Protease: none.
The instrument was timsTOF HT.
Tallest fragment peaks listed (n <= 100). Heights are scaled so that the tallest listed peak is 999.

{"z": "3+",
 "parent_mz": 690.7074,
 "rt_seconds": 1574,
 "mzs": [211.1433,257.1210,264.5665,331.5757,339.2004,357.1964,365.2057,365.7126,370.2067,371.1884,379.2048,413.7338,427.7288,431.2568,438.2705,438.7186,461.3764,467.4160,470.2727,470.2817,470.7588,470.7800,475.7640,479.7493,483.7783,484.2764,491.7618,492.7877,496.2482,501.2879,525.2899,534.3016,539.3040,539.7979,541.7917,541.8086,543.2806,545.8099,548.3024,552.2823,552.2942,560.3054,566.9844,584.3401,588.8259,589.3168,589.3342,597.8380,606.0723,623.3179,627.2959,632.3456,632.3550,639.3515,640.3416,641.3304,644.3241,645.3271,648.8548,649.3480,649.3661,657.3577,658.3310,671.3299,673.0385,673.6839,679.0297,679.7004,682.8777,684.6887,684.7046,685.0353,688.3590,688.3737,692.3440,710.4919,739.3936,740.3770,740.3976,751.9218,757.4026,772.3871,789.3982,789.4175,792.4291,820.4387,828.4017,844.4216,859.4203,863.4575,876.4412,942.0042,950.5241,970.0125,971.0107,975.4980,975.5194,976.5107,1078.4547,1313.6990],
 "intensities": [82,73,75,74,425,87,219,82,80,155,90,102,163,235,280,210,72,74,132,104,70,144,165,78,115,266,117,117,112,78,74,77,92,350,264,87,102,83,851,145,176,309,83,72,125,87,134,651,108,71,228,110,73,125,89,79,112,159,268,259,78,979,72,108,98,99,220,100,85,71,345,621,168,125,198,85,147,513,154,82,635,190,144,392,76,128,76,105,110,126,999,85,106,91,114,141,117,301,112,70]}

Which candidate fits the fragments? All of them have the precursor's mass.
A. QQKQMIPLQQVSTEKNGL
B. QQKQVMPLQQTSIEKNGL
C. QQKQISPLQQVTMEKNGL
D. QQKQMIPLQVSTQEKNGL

Option: D; peptide: QQKQMIPLQVSTQEKNGL. Compare the matched b and y ions: 15 for A, 5 for B, 6 for C and 20 for D.

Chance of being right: 0.99
Fragment ions: {"y4": 431.2568, "y5": 560.3054, "y6": 688.3590, "y7": 789.4175, "y8": 876.4412, "y8(2+)": 438.7186, "y9": 975.5194, "y10(2+)": 552.2823, "y12": 1313.6990, "y12(2+)": 657.3577, "b2": 257.1210, "b5": 644.3241, "b6": 757.4026, "b6(2+)": 379.2048, "b7(2+)": 427.7288, "b8(2+)": 484.2764, "b9(2+)": 548.3024, "b10(2+)": 597.8380, "b14(2+)": 820.4387, "b17(2+)": 970.0125, "y5-17": 543.2806, "y6-17": 671.3299, "y7-17": 772.3871, "y8-17": 859.4203, "y9-17(2+)": 479.7493, "y12-17(2+)": 648.8548, "b4-17": 496.2482, "b5-17": 627.2959, "b6-18": 739.3936, "b6-17": 740.3770, "b6-18(2+)": 370.2067, "b8-17": 950.5241, "b8-17(2+)": 475.7640, "b9-18(2+)": 539.3040, "b9-17(2+)": 539.7979, "b10-18(2+)": 588.8259, "b10-17(2+)": 589.3168, "b11-18(2+)": 632.3456, "b12-18(2+)": 682.8777, "precursor-18(3+)": 684.7046, "precursor-17(3+)": 685.0353, "internal IP": 211.1433, "internal PLQ": 339.2004, "internal PLQV": 438.2705, "internal KQMI": 501.2879}